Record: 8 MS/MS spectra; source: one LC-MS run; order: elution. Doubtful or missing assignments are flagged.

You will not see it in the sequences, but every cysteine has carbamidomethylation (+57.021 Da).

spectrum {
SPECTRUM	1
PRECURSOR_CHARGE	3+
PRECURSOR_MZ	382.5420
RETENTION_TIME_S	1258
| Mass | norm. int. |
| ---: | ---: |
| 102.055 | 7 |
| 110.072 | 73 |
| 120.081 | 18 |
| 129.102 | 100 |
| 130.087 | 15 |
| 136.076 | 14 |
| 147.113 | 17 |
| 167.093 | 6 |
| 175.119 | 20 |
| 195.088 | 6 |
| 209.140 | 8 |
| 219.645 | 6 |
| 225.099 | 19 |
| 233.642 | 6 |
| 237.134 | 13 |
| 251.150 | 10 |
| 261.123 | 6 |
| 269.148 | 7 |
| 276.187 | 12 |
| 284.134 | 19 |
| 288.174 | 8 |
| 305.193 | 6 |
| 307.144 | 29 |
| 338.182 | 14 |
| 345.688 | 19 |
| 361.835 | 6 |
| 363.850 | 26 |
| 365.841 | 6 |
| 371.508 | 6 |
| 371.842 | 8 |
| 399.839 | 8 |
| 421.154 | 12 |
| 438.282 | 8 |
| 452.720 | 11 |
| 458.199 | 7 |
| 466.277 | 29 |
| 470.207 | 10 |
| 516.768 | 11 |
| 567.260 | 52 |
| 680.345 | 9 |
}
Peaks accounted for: 147.113 is y1; 307.144 is y2; 470.207 is y3; 567.260 is y4; 284.134 is y4++; 680.345 is y5; 452.720 is y7++; 516.768 is y8++; 466.277 is b4; 233.642 is b4++; 129.102 is y1-H2O; 130.087 is y1-NH3; 438.282 is a4; 225.099 is int SH; 251.150 is int HL; 261.123 is int PY; 338.182 is int SHL; 421.154 is int PYC; 110.072 is Imm-H; 136.076 is Imm-Y
Potential peptides:
#1 LKSHLPYCK - 0.99
Mods: only the fixed ones
Molecular formula: C52H84N14O13S
Backbone bonds with an ion: 7 of 8
Source protein: Mitochondrial nucleoid-associated protein 1 (MTNAP1, Q9BSJ5)
Position in protein: 21-29

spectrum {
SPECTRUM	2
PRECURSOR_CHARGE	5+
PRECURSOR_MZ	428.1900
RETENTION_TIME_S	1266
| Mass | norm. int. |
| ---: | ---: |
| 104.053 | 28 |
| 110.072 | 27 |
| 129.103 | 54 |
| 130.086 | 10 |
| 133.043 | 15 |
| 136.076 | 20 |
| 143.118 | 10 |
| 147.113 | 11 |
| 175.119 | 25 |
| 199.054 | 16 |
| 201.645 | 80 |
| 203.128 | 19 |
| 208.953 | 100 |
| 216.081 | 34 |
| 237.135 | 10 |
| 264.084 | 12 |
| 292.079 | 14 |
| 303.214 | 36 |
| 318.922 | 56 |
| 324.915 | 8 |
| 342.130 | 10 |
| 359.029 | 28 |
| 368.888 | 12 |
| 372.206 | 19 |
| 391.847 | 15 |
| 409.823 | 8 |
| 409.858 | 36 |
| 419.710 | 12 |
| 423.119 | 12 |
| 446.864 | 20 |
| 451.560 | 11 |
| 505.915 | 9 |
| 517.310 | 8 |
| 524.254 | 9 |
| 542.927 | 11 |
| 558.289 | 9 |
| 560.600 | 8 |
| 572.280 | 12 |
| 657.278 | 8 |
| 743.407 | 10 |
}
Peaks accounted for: 175.119 is y1; 303.214 is y2; 201.645 is y3++; 517.310 is y4; 743.407 is y6; 372.206 is y6++; 451.560 is y11+++; 505.915 is y12+++; 572.280 is y14+++; 292.079 is b2; 423.119 is b3; 133.043 is a1; 264.084 is a2; 342.130 is int PED; 104.053 is Imm-M; 110.072 is Imm-H; 136.076 is Imm-Y
Potential peptides:
#1 CMMAQYNRHDSPEDVKR - 0.90
Mods: only the fixed ones
Molecular formula: C86H137N29O29S3
Backbone bonds with an ion: 9 of 16
Source protein: Stress-induced-phosphoprotein 1 (STIP1, P31948)
Position in protein: 471-487

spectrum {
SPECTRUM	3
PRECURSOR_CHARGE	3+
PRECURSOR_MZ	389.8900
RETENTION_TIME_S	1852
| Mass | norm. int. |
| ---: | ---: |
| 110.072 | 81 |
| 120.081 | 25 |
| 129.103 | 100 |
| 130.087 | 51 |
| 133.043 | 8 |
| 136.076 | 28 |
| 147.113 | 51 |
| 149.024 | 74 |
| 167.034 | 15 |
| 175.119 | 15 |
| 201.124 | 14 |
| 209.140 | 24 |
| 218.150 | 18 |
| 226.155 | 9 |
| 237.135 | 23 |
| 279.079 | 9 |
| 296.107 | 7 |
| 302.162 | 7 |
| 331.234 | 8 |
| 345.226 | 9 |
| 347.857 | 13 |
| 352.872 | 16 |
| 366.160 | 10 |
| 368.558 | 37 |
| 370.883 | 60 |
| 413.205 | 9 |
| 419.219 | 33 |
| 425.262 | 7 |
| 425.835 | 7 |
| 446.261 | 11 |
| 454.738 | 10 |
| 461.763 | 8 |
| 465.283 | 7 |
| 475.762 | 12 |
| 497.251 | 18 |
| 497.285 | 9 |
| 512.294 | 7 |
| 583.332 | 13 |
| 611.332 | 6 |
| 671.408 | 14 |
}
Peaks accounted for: 147.113 is y1; 218.150 is y2; 331.234 is y3; 446.261 is y4; 671.408 is y6; 237.135 is b2; 497.251 is b4; 419.219 is b7++; 475.762 is b8++; 129.103 is y1-H2O; 130.087 is y1-NH3; 201.124 is y2-NH3; 366.160 is b3-H2O; 209.140 is a2; 368.558 is precursor-CH4SO+++; 226.155 is int PK; 110.072 is Imm-H
Potential peptides:
#1 HVM[+15.9949]LPKDIAK - 0.99
Mods: oxidation on M3
Molecular formula: C52H90N14O14S
Backbone bonds with an ion: 6 of 9
Source protein: Cyclin-dependent kinases regulatory subunit 1 (CKS1B, P61024)
Position in protein: 21-30

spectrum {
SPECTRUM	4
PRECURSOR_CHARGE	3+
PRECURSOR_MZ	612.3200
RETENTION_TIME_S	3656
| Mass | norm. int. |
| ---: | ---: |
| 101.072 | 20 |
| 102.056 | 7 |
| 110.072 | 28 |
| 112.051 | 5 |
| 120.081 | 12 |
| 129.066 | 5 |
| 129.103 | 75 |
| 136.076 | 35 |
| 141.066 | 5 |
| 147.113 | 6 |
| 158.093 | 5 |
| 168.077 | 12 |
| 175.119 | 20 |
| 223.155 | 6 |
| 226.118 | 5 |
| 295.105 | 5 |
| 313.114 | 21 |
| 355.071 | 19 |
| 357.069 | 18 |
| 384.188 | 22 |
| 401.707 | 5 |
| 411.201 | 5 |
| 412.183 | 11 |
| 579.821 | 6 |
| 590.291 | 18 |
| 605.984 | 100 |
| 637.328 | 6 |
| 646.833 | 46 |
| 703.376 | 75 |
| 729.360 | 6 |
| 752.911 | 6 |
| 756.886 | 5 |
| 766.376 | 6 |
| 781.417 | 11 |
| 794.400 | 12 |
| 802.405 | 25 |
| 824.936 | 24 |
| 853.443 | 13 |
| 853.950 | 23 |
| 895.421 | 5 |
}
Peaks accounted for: 175.119 is y1; 637.328 is y5; 766.376 is y6; 895.421 is y7; 590.291 is y9++; 646.833 is y10++; 703.376 is y11++; 752.911 is y12++; 781.417 is y13++; 824.936 is y14++; 853.443 is y15++; 168.077 is b2-H2O; 313.114 is b4-NH3; 411.201 is b5-H2O; 412.183 is b5-NH3; 101.072 is a1; 158.093 is a2; 605.984 is precursor-H2O+++; 102.056 is Imm-E; 136.076 is Imm-Y; 853.950 is y15++ 13C
Potential peptides:
#1 QGSGVILRQEEAEYVR with an M+1 precursor - 0.90
Mods: none
Molecular formula: C78H128N24O27
Backbone bonds with an ion: 11 of 15
Source protein: Adapter molecule crk (CRK, P46108)
Position in protein: 123-138

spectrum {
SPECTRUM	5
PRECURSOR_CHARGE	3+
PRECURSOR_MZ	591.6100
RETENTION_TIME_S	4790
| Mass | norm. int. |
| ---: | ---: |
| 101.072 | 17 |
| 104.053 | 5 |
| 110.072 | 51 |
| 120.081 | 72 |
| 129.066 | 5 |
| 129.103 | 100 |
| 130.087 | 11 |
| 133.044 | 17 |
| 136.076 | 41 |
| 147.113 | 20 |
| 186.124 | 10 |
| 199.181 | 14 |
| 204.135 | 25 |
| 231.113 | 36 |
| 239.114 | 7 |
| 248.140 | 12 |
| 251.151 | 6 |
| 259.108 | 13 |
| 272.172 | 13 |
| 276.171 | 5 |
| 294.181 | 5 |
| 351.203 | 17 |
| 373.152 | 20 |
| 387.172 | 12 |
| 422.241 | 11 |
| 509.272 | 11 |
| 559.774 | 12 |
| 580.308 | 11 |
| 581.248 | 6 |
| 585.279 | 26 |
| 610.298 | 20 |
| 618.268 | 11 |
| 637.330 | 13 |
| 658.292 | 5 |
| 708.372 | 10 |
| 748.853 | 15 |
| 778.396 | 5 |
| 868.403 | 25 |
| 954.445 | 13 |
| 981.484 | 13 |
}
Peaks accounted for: 147.113 is y1; 204.135 is y2; 351.203 is y3; 422.241 is y4; 509.272 is y5; 580.308 is y6; 637.330 is y7; 708.372 is y8; 868.403 is y9; 981.484 is y10; 559.774 is y11++; 610.298 is y12++; 748.853 is y14++; 129.103 is y1-H2O; 130.087 is y1-NH3; 186.124 is y2-H2O; 259.108 is b2-H2O; 373.152 is b3-H2O; 101.072 is int AG-CO; 129.066 is int AG; 239.114 is int TH; 251.151 is int HI; 110.072 is Imm-H; 120.081 is Imm-F; 133.044 is Imm-C(cam); 136.076 is Imm-Y
Potential peptides:
#1 Q[+0.9840]FNYTHICAGASAFGK - 0.70
#2 QFNYTHICAGASAFGK with an M+1 precursor - 0.25
Source protein: Electron transfer flavoprotein subunit alpha, mitochondrial (ETFA, P13804)
Position in protein: 102-117

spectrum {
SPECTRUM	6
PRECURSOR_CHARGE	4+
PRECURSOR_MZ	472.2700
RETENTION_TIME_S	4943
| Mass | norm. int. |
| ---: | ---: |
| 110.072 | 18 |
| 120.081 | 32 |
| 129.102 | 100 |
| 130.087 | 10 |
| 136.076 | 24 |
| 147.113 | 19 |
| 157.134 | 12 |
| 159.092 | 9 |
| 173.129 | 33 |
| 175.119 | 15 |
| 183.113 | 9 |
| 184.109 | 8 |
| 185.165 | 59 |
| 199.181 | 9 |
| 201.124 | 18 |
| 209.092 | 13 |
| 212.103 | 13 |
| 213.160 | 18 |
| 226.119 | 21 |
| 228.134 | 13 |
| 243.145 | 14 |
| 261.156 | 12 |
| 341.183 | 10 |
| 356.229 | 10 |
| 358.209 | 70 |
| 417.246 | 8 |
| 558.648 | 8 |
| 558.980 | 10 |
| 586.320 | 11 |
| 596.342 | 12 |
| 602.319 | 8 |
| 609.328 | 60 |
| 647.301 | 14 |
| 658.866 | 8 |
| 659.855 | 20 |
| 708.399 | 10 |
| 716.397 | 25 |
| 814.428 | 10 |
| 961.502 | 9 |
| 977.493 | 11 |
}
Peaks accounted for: 147.113 is y1; 261.156 is y2; 358.209 is y3; 586.320 is y5; 814.428 is y7; 977.493 is y8; 659.855 is y12++; 716.397 is y13++; 558.648 is y15+++; 596.342 is y16+++; 213.160 is b2; 708.399 is b13++; 129.102 is y1-H2O; 130.087 is y1-NH3; 243.145 is y2-H2O; 341.183 is y3-NH3; 185.165 is a2; 184.109 is int PN-CO; 212.103 is int PN; 228.134 is int LN; 356.229 is int LNK; 136.076 is Imm-Y; 558.980 is y15+++ 13C
Potential peptides:
#1 VLNKLGGVKYDIDLPNK - 0.90
Mods: none
Molecular formula: C86H144N22O25
Backbone bonds with an ion: 11 of 16
Source protein: Copper transport protein ATOX1 (ATOX1, O00244)
Position in protein: 22-38

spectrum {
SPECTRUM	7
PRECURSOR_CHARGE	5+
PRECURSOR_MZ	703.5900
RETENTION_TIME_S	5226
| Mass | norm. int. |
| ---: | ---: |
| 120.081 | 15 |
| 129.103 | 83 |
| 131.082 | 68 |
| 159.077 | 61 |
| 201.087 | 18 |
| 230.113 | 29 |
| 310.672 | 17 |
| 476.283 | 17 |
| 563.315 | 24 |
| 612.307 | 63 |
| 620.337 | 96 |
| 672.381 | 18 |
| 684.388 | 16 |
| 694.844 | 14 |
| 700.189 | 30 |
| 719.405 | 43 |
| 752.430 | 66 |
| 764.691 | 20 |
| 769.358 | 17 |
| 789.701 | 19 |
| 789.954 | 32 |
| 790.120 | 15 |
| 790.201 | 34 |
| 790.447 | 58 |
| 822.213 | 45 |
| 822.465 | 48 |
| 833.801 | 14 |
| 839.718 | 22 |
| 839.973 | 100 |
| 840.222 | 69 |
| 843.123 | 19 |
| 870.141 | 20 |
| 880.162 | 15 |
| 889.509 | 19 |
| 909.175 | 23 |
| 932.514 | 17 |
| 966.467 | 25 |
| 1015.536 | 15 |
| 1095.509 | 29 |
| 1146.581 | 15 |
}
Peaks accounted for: 476.283 is y5; 563.315 is y6; 620.337 is y7; 310.672 is y7++; 719.405 is y8; 790.447 is y9; 889.509 is y10; 752.430 is y23+++; 790.120 is y24+++; 833.801 is y25+++; 159.077 is b2; 230.113 is b3; 1015.536 is b11; 1146.581 is b12; 932.514 is b28+++; 129.103 is y1-H2O; 131.082 is a2; 700.189 is precursor-NH3^5; 201.087 is int AE
Potential peptides:
#1 SAAETVTKGGIMLPEKSQGKVLQATVVAVGSGSKGK - 0.90
Mods: none
Molecular formula: C151H265N43O50S
Backbone bonds with an ion: 11 of 35
Source protein: 10 kDa heat shock protein, mitochondrial (HSPE1, P61604)
Position in protein: 21-56

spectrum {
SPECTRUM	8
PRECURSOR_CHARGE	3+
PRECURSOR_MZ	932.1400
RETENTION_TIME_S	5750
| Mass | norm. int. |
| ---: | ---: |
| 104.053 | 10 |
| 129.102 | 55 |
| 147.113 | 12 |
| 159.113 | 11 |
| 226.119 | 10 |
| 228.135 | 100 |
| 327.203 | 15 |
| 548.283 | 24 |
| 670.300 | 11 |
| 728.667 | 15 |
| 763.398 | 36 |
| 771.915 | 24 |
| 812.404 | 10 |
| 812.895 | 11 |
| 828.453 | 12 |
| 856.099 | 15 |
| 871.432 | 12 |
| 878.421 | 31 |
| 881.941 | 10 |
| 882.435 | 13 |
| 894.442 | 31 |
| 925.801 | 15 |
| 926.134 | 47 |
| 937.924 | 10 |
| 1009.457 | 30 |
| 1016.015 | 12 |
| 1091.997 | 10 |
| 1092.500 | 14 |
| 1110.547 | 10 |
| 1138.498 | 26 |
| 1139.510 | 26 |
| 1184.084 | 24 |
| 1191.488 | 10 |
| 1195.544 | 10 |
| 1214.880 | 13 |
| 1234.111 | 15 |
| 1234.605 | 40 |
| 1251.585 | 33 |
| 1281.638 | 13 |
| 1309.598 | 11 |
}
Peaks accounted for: 147.113 is y1; 763.398 is y7; 878.421 is y8; 1009.457 is y9; 1138.498 is y10; 1251.585 is y11; 812.404 is y14++; 1234.111 is y21++; 856.099 is y22+++; 228.135 is b2; 327.203 is b3; 771.915 is b13++; 828.453 is b14++; 1016.015 is b17++; 129.102 is y1-H2O; 1110.547 is y19-NH3++; 925.801 is precursor-H2O+++; 926.134 is precursor-NH3+++; 104.053 is Imm-M; 1139.510 is y10 13C; 1234.605 is y21++ 13C
Potential peptides:
#1 LNVTEQEKIDKLMIEMDGTENKSK with an M+1 precursor - 0.90
Mods: none
Molecular formula: C117H201N31O43S2
Backbone bonds with an ion: 9 of 23
Source protein: Alpha-enolase (ENO1, P06733)
Position in protein: 82-105

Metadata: The sample derives from Homo sapiens. Experimental condition: strain: K562; material: cytoplasmic fraction; extract: total protein; method: nanoLC-MS/MS Q Exactive Plus, data-dependent. The proteins underwent trypsin digestion. The spectra were recorded with HCD fragmentation.